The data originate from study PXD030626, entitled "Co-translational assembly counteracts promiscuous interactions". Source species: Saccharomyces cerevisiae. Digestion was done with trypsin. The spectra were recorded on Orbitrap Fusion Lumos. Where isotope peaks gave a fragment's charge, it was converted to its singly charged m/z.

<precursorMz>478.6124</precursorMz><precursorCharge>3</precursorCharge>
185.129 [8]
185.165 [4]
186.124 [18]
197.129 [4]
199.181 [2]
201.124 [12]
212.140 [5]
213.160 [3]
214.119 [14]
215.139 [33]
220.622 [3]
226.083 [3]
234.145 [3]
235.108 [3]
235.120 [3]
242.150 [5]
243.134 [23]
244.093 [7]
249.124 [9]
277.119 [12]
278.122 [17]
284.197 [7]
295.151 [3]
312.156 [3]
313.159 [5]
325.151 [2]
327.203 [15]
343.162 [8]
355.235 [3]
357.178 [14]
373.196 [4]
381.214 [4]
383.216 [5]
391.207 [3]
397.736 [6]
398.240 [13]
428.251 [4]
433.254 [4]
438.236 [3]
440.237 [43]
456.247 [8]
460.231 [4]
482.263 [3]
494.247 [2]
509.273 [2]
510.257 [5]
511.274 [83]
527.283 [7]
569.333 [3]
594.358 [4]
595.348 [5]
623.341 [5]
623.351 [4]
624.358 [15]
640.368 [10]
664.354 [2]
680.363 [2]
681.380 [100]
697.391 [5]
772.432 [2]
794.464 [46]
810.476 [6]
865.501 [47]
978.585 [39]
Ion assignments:
ion	m/z
y3 +AHR	383.22
y4 +G	440.24
y4^2	220.62
y5 +A	511.27
y6 +I	624.36
y7 +G	681.38
y8 +I	794.46
y8^2	397.74
y9 +A	865.50
y9^2	433.25
y10 +L	978.59
b2 +LE	243.13
b3 +N	357.18
b4 +V	456.25
b5 +L	569.33
b6 +A	640.37
b8 +IG	810.48
y2-NH3	295.15
y5-NH3	494.25
y7-NH3	664.35
b4-H2O	438.24
b6-NH3	623.34
a2	215.14
a4	428.25
int(LA)	185.13
int(VL-CO)	185.17
int(NV-CO)	186.12
int(VL)	213.16
int(NV)	214.12
int(EN-H2O)	226.08
int(AIG)	242.15
int(EN)	244.09
int(VLA)	284.20
int(ENV-H2O)	325.15
int(NVL)	327.20
int(ENV)	343.16
int(LAIG)	355.24
int(NVLA)	398.24
Ranking:
- LENVLAIGIAGAHR - near certain, 99%
Elemental formula: C63H108N20O18 | Theoretical neutral mass: 1432.8150 Da | Precursor error: +0.2 ppm | Bond coverage: 10 of 13 | Neutral mass: 1432.815 Da | Stretches of unproven order: L1-E2, A12-R14